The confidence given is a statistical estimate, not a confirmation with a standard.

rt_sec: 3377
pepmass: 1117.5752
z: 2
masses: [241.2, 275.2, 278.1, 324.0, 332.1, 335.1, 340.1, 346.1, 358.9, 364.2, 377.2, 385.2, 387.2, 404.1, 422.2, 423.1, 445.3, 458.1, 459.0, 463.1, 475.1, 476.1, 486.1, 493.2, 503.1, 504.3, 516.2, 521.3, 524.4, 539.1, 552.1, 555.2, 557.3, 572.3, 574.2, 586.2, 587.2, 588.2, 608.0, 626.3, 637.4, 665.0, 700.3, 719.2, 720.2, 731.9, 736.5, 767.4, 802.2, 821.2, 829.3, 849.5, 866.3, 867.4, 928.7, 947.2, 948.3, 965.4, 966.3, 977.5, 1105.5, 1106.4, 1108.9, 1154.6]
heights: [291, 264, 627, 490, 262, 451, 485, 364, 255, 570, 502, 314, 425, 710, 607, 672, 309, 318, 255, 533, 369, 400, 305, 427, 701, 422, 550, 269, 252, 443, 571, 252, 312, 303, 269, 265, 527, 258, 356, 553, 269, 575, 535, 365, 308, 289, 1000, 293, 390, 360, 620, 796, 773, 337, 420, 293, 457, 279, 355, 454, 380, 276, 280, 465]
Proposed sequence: YNGSVSEFVPPEVELALQQK (99%)
Modifications: none
Theoretical neutral mass: 2233.1267 Da
Error: +4.1 ppm
Share of listed intensity explained: 36%
Bonds covered: 12 of 19
Source protein: Phosphopantetheine adenylyltransferase (coaD, O34797)
Species: Bacillus subtilis
Observed mass: 2233.136 Da
Fragment matches: y2 at 275.2, b2 at 278.1, b3 at 335.1, y3-H2O at 385.2, b4-H2O at 404.1, b4 at 422.2, b5-H2O at 503.1, y4 at 516.2, b5 at 521.3, y5 at 587.2, y5 isotope at 588.2, y11++ at 626.3, y6 at 700.3, b7-H2O at 719.2, y7 at 829.3, b8-H2O at 866.3, b8-H2O isotope at 867.4, y8 at 928.7, b9-H2O at 965.4, y10 at 1154.6

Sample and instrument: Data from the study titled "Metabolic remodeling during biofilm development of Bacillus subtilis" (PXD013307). Species of origin: Bacillus subtilis subsp. subtilis NCIB 3610 = ATCC 6051 = DSM 10. The sample: strain: NCIB 3610; material: pellicle biofilm cells; time: 32 h. The enzyme used for digestion was trypsin. Fragmentation was done with HCD. Fragment masses are of low resolution, good to about 0.5 m/z.